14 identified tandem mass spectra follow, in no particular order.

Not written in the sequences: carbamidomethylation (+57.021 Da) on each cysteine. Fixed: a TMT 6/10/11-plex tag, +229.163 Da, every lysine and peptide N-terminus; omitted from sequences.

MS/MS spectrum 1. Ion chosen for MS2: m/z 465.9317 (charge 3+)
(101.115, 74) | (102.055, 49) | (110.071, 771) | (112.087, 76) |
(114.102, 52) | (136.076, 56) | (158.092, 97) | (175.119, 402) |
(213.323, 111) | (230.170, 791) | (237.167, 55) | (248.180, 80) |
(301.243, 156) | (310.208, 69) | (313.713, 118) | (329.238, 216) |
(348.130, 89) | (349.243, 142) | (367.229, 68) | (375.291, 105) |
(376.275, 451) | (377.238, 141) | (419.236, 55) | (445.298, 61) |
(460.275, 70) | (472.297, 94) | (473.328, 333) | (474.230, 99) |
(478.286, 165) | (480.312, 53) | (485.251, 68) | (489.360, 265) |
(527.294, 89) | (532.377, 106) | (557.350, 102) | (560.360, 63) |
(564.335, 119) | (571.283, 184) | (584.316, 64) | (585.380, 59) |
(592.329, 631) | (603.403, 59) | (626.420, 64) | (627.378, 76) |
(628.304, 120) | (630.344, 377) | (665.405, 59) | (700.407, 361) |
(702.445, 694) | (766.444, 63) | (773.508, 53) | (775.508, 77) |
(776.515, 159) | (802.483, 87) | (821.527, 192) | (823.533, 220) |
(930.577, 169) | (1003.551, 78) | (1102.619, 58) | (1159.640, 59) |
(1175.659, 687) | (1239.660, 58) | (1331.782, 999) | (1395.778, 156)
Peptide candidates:
  VWDM(ox)SKR (fairly high, 90%)
Fragment assignments:
112.087 immonium R-NH3
158.092 y1-NH3
175.119 y1
230.170 tag ion
301.243 a1
310.208 y3^2
329.238 b1
532.377 y2
630.344 b3
702.445 y4-CH4SO
766.444 y4
1003.551 y6-CH4SO
1395.778 parent

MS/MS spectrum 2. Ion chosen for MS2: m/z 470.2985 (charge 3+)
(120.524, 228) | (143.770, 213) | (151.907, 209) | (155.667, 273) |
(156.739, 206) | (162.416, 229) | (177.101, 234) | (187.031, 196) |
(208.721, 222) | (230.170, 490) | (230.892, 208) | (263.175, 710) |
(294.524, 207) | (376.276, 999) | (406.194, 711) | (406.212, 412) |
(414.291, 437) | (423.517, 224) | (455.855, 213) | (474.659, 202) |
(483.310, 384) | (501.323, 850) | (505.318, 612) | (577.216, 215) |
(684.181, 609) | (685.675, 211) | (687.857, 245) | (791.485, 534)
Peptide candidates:
  AIYLTLEK (high, 99%)
Fragment assignments:
230.170 tag ion
376.276 y1
414.291 b2
505.318 y2
791.485 b5

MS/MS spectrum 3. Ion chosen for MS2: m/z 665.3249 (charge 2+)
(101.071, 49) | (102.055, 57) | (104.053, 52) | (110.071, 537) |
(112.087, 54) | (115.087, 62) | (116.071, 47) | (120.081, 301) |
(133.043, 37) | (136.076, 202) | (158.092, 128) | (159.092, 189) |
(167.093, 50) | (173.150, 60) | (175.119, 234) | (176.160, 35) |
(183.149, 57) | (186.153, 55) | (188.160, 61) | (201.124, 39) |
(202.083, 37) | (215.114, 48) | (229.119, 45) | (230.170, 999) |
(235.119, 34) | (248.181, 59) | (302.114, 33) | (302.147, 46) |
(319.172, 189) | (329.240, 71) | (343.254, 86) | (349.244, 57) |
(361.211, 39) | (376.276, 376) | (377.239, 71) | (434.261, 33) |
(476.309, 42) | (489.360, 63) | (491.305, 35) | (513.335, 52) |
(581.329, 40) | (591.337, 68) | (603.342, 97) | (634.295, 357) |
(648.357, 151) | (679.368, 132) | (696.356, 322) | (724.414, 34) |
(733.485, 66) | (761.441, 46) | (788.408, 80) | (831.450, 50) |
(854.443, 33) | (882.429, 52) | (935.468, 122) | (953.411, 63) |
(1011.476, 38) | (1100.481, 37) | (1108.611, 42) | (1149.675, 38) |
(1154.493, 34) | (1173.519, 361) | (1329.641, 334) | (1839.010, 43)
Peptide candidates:
  FGFDWESGR (high, 99%)
Fragment assignments:
102.055 immonium E
112.087 immonium R-NH3
120.081 immonium F
158.092 y1-NH3
159.092 immonium W
175.119 y1
215.114 y2-NH3
230.170 tag ion
302.147 y3-NH3
319.172 y3
349.244 a1
377.239 b1
434.261 b2
581.329 b3
634.295 y5
696.356 b4
854.443 a5
882.429 b5
953.411 y8
1011.476 b6
1329.641 parent

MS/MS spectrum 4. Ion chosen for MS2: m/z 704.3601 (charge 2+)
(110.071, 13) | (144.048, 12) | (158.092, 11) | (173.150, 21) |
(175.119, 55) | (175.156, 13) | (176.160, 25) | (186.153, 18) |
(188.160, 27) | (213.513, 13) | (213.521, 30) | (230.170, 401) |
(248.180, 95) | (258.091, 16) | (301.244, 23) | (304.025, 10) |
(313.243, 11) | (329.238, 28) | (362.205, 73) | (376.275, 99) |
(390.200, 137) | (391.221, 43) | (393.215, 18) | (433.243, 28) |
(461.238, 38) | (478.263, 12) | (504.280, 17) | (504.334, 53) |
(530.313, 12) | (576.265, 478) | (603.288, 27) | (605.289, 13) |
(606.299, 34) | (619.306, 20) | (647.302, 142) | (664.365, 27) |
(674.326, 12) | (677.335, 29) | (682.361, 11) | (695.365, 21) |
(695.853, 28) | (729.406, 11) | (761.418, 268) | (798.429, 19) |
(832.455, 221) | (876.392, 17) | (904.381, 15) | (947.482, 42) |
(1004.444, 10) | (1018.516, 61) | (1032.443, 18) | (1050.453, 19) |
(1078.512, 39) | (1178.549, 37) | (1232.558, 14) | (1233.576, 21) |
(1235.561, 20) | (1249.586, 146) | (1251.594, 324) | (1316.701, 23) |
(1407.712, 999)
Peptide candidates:
  CADAPCQK (high, 99%)
Fragment assignments:
230.170 tag ion
362.205 a1
376.275 y1
390.200 b1
433.243 a2
461.238 b2
504.334 y2
576.265 b3
619.306 a4
647.302 b4
664.365 y3
695.853 parent-NH3^2
761.418 y4
832.455 y5
876.392 a6
904.381 b6
947.482 y6
1004.444 a7
1018.516 y7
1032.443 b7
1407.712 parent

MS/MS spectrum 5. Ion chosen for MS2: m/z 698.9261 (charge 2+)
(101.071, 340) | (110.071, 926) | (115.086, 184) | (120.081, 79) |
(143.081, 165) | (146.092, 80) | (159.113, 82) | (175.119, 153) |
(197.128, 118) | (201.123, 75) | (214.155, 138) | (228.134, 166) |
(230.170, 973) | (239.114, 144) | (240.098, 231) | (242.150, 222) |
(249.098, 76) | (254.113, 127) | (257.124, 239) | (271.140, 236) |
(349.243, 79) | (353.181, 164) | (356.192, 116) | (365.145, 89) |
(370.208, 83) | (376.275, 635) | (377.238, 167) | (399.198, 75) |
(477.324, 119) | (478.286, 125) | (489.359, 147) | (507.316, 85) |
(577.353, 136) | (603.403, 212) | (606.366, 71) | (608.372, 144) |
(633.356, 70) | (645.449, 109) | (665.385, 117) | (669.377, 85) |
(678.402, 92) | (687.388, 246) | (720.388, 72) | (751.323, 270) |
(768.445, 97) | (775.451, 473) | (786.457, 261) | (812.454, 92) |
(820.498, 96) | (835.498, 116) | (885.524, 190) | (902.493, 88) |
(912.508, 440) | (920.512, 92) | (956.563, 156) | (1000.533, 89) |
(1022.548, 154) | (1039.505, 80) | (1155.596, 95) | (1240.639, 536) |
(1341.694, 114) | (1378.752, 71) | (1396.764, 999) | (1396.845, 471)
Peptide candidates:
  FTVTLETK (fairly high, 90%)
Fragment assignments:
120.081 immonium F
230.170 tag ion
349.243 a1
376.275 y1
377.238 b1
477.324 y2
478.286 b2
577.353 b3
606.366 y3
678.402 b4
820.498 y5
1396.845 parent

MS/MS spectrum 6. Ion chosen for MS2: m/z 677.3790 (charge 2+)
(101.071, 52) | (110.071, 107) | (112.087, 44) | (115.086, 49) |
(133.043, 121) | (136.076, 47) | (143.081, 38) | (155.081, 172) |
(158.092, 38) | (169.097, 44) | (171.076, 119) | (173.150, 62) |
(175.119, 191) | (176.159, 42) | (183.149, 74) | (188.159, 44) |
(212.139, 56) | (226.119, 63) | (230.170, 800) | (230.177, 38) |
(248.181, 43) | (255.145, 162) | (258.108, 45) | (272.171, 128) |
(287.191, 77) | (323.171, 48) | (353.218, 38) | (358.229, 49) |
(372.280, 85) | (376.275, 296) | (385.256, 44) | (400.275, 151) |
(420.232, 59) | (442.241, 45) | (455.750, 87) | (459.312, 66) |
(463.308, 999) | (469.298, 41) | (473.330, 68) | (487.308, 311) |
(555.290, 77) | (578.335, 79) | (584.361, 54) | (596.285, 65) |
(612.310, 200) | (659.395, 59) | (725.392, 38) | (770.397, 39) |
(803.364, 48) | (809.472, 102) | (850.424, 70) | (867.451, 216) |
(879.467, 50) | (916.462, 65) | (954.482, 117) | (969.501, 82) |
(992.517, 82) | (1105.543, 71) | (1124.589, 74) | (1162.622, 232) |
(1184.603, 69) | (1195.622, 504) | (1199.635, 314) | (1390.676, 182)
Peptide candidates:
  GLSPPQCLPR (high, 99%)
Fragment assignments:
101.071 immonium Q
112.087 immonium R-NH3
133.043 immonium C(cam)
158.092 y1-NH3
175.119 y1
230.170 tag ion
255.145 y2-NH3
272.171 y2
287.191 b1
323.171 int PPQ
372.280 a2
385.256 y3
400.275 b2
459.312 a3
469.298 b3-H2O
487.308 b3
584.361 b4
596.285 int PPQCL
770.397 y6
809.472 b6
850.424 y7-NH3
867.451 y7
954.482 y8
969.501 b7
1162.622 b9-NH3

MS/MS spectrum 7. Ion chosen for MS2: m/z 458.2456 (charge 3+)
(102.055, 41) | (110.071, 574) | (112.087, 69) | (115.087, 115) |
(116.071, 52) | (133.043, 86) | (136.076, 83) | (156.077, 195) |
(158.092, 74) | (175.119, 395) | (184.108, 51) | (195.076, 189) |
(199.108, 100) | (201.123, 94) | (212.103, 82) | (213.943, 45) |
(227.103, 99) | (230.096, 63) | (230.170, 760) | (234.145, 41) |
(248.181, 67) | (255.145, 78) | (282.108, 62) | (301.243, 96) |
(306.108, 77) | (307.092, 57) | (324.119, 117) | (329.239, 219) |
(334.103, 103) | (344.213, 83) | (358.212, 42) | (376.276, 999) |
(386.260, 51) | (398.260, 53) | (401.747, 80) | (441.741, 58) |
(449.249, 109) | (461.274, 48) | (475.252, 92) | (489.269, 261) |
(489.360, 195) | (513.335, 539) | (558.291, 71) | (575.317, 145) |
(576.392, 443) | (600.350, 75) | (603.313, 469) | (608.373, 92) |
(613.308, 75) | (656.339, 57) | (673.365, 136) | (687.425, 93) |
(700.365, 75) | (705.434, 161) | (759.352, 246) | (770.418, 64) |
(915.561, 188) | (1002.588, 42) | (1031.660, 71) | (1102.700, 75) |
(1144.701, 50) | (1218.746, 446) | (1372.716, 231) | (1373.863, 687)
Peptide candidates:
  VCNPCHK (high, 99%)
Fragment assignments:
110.071 immonium H
133.043 immonium C(cam)
230.170 tag ion
301.243 a1
329.239 b1
376.276 y1
461.274 a2
489.269 b2
513.335 y2
575.317 a3
603.313 b3
656.339 y3-NH3
673.365 y3
700.365 b4
770.418 y4
1372.716 parent

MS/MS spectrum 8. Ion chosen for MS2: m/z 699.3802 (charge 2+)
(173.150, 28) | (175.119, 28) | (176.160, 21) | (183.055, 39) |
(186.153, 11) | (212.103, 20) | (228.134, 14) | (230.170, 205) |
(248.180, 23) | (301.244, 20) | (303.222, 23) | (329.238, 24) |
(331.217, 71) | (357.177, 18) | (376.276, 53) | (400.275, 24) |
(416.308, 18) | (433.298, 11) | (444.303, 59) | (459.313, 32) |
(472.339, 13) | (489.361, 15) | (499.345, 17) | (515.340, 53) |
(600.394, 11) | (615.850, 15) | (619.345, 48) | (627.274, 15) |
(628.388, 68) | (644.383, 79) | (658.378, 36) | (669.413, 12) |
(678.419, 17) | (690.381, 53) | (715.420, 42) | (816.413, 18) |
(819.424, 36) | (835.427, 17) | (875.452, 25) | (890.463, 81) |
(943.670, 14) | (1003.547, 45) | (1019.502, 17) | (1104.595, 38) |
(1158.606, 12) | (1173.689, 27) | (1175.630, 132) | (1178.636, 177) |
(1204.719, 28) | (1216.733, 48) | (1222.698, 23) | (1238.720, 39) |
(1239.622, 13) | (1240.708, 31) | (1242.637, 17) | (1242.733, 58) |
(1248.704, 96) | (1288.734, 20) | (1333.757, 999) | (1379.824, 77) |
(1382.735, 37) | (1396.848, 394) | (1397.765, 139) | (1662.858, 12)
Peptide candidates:
  TLAEACM(ox)K (fairly high, 90%)
Fragment assignments:
230.170 tag ion
303.222 a1
331.217 b1
376.276 y1
416.308 a2
444.303 b2
459.313 y2-CH4SO
515.340 b3
619.345 y3-CH4SO
644.383 b4
690.381 parent-H2O^2
715.420 b5
819.424 y5-CH4SO
875.452 b6
890.463 y6-CH4SO
1003.547 y7-CH4SO
1397.765 parent

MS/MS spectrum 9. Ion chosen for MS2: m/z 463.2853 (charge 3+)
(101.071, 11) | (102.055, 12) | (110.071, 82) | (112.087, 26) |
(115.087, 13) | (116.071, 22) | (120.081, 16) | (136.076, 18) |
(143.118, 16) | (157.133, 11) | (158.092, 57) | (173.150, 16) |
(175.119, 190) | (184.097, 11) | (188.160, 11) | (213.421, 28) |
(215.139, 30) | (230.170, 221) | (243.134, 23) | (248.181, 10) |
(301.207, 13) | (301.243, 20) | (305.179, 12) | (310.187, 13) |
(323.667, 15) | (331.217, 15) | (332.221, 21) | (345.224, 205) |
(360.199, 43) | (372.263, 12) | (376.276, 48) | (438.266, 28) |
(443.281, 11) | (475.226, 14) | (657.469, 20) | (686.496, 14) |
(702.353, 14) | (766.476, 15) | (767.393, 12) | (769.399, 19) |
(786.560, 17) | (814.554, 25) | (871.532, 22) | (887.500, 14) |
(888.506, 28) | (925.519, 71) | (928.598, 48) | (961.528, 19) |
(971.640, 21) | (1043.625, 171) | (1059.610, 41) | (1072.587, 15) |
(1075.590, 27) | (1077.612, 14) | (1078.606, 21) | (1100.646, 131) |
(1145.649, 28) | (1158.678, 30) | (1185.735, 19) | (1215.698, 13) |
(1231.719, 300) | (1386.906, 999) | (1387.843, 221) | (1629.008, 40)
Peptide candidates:
  VKGANDGIR (high, 99%)
Fragment assignments:
112.087 immonium R-NH3
158.092 y1-NH3
175.119 y1
230.170 tag ion
301.243 a1
345.224 y3
372.263 b3^2
686.496 b2
702.353 y7
786.560 a4
814.554 b4
928.598 b5
1043.625 b6
1059.610 y8
1100.646 b7
1387.843 parent

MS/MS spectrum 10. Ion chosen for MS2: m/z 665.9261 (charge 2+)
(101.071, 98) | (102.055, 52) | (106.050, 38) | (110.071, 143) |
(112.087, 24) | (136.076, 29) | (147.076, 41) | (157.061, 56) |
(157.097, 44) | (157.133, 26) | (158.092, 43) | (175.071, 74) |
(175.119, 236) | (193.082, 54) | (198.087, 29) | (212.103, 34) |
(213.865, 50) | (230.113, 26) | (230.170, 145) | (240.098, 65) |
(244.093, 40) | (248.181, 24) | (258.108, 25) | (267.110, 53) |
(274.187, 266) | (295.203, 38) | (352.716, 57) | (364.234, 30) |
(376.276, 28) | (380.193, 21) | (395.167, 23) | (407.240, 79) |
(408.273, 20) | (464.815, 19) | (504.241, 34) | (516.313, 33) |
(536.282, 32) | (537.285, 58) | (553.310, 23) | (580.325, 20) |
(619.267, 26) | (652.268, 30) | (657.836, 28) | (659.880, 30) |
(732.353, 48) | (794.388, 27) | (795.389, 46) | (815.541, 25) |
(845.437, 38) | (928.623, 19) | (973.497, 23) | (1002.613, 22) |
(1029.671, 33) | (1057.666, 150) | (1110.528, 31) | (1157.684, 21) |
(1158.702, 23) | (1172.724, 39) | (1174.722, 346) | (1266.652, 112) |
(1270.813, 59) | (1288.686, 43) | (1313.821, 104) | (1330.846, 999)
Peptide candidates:
  VKELEVR (high, 98%)
Fragment assignments:
102.055 immonium E
112.087 immonium R-NH3
158.092 y1-NH3
175.119 y1
230.170 tag ion
274.187 y2
464.815 b4^2
516.313 y4
815.541 b3
928.623 b4
1002.613 y6
1029.671 a5
1057.666 b5
1330.846 parent

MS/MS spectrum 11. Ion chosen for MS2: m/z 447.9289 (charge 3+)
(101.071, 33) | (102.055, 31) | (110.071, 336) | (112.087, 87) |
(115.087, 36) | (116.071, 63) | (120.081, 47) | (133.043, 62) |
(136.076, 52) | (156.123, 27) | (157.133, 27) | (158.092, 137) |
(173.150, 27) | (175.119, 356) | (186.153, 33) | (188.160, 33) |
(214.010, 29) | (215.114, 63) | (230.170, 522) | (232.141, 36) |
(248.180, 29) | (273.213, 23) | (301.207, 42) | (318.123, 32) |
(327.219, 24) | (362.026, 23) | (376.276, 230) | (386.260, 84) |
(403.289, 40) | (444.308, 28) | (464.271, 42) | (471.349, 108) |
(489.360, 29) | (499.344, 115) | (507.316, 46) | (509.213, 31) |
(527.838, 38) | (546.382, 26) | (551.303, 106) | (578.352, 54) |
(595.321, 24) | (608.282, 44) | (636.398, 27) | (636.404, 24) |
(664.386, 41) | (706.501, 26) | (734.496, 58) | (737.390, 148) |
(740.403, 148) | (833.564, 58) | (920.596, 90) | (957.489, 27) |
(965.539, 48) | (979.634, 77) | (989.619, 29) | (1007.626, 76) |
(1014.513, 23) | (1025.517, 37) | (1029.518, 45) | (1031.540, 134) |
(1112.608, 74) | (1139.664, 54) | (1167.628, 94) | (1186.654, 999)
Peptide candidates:
  FKVSSCR (high, 99%)
Fragment assignments:
112.087 immonium R-NH3
120.081 immonium F
133.043 immonium C(cam)
158.092 y1-NH3
175.119 y1
230.170 tag ion
318.123 y2-NH3
509.213 y4
608.282 y5
706.501 a2
734.496 b2
833.564 b3
920.596 b4
965.539 y6
979.634 a5
989.619 b5-H2O
1007.626 b5

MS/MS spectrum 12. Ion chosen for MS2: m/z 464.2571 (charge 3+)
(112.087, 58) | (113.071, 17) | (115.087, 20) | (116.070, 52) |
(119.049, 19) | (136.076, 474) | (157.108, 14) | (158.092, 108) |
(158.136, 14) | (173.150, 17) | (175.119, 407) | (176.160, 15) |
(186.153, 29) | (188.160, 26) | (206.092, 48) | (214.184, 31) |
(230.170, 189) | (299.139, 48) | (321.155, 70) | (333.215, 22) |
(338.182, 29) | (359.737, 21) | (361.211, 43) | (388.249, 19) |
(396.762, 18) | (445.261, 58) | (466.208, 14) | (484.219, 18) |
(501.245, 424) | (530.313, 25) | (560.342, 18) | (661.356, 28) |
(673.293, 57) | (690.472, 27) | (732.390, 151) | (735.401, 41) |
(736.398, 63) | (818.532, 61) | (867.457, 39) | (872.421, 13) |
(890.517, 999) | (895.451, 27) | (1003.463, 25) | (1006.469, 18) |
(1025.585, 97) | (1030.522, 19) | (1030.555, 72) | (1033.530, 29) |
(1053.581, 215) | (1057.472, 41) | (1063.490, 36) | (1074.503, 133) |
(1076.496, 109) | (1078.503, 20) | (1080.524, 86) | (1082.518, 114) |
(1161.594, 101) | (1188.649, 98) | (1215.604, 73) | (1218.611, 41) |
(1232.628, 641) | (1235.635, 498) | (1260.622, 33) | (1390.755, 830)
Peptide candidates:
  MKGDYYR (high, 99%)
Fragment assignments:
112.087 immonium R-NH3
136.076 immonium Y
157.108 y1-H2O
158.092 y1-NH3
175.119 y1
230.170 tag ion
321.155 y2-NH3
333.215 a1
338.182 y2
359.737 b2^2
361.211 b1
388.249 b3^2
484.219 y3-NH3
501.245 y3
530.313 int KGD
673.293 y5
690.472 a2
890.517 b4
1025.585 a5
1030.555 y6
1053.581 b5
1390.755 parent

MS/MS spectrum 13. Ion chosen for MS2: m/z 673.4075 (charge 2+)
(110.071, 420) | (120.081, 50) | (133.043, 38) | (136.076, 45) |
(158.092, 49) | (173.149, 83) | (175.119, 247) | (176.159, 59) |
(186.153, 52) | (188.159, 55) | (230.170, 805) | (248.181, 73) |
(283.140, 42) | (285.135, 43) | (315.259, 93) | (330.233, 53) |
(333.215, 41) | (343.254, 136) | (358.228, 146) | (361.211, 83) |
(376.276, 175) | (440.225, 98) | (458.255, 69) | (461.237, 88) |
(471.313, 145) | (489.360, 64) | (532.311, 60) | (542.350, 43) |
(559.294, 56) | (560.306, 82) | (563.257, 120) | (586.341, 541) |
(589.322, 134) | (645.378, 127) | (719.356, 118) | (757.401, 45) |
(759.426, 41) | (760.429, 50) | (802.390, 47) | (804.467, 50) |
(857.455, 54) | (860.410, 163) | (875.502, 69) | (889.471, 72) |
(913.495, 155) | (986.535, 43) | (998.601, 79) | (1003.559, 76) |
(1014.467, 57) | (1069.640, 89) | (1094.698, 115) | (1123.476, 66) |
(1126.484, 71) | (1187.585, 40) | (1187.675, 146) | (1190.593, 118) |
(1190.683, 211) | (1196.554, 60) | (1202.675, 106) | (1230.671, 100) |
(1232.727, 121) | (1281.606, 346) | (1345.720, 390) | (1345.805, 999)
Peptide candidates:
  IQAGEEKL (fairly high, 90%)
Fragment assignments:
230.170 tag ion
315.259 a1
343.254 b1
471.313 b2
489.360 y2
542.350 b3
804.467 y5
857.455 b6
875.502 y6
986.535 y7-NH3
1003.559 y7
1345.805 parent

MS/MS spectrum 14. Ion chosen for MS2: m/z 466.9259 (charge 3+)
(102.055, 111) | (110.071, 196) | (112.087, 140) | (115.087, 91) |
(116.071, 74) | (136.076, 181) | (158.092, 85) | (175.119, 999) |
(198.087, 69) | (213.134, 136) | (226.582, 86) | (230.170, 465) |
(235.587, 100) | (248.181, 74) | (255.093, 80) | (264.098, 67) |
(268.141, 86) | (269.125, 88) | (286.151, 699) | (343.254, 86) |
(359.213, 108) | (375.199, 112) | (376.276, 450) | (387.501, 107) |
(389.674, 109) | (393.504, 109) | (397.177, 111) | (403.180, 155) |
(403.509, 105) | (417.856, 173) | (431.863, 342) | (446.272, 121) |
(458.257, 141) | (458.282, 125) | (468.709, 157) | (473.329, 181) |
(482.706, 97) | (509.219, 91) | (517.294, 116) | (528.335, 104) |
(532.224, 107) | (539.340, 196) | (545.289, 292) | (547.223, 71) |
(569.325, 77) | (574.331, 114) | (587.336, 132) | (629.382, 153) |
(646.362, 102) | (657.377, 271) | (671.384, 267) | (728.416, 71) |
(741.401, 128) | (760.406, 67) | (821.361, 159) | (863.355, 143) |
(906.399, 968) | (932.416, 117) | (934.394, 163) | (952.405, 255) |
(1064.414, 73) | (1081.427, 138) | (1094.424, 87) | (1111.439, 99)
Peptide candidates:
  GGNSLSDYK (fairly high, 90%)
Fragment assignments:
136.076 immonium Y
230.170 tag ion
376.276 y1
458.257 b3
517.294 a4
539.340 y2
545.289 b4
741.401 y4

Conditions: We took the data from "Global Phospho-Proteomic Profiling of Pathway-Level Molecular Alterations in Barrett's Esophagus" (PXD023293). The biological source of the sample is Homo sapiens. Digestion was done with trypsin. Spectrometer: Q Exactive HF-X. Fragment m/z values are singly charged equivalents where a charge could be assigned, and as recorded otherwise.